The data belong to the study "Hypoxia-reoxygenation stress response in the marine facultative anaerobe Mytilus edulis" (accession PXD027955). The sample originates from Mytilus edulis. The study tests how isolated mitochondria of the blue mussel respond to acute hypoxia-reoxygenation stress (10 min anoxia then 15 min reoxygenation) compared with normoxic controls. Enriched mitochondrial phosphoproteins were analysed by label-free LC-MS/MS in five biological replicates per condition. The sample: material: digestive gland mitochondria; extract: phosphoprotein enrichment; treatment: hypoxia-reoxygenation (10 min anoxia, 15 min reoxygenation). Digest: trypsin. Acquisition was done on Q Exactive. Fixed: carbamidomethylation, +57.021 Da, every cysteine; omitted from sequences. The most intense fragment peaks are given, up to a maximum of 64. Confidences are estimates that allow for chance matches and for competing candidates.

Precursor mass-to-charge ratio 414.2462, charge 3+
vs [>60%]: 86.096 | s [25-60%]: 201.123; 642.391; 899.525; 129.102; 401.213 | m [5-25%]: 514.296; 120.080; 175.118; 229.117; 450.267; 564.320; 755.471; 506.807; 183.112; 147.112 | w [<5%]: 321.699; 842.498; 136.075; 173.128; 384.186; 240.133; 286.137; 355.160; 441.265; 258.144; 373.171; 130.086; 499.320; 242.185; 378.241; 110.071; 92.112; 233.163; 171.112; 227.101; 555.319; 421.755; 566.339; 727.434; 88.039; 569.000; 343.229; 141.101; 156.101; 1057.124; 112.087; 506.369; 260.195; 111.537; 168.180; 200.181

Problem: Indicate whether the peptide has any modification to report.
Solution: No reportable modification.

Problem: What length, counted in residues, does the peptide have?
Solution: The peptide has 11 residues.

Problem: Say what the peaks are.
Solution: 175.12 y1, 401.21 y3, 514.30 y4, 642.39 y5, 321.70 y5^2, 755.47 y6, 378.24 y6^2, 842.50 y7, 421.76 y7^2, 899.53 y8, 450.27 y8^2, 506.81 y9^2, 564.32 y10^2, 229.12 b2, 727.43 b7, 384.19 y3-NH3, 441.27 y8-H2O^2, 555.32 y10-H2O^2, 201.12 a2, 171.11 internal IG, 227.10 internal PE, 240.13 internal IGS-H2O, 242.19 internal IK, 258.14 internal IGS, 286.14 internal DIG, 373.17 internal DIGS, 86.10 L/I immonium, 88.04 D immonium, 112.09 R-NH3 immonium

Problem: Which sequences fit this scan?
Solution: {"IDIGSIKLPER": 0.99}

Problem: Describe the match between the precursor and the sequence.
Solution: The error is -1.5 ppm relative to the theoretical m/z of 414.2468.

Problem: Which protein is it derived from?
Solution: Large ribosomal subunit protein eL6 (MEDL_52327, A0A8S3U1X6), residues 120 to 130 (not unique: other genes encoding it, 2).

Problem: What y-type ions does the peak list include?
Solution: y1, y3, y4, y5, y6, y7, y8, y9 and y10.